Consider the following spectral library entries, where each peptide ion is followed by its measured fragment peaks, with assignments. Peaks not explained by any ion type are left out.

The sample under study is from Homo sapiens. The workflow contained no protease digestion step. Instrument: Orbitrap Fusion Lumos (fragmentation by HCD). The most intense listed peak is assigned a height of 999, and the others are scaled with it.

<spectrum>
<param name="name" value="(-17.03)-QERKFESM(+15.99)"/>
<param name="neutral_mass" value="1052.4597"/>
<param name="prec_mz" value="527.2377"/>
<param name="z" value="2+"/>
<mz>120.081 166.053 189.087 235.075 253.085 397.182 401.197 407.200 435.708 444.714 495.238 518.232 525.278 672.347 773.394 784.365 801.389 860.427 870.410 888.422</mz>
<intensity>50 255 76 34 200 33 62 58 88 131 999 282 58 98 68 36 365 50 89 156</intensity>
<label>"immonium F" "y1" "y2-CH4SO" "y2-H2O" "y2" "b3" "b6 2+" "y6 2+" "b7-H2O 2+" "b7 2+" "precursor-CH4SO 2+" "precursor-H2O 2+" "b4" "b5" "a6" "b6-NH3" "b6" "a7" "b7-H2O" "b7"</label>
</spectrum>
P(correct): 0.99

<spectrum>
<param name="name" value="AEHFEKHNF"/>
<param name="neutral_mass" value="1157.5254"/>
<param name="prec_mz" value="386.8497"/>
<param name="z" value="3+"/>
<mz>110.071 120.081 166.086 173.092 263.103 338.145 396.167 414.177 417.187 431.204 479.732 674.328 821.395</mz>
<intensity>678 999 147 375 123 118 110 116 152 101 129 132 128</intensity>
<label>"immonium H" "immonium F" "y1" "a2" "y2-NH3" "b3" "EHF-H2O internal" "EHF internal" "y3" "b7-H2O 2+" "y7 2+" "y5" "y6"</label>
</spectrum>
P(correct): 0.99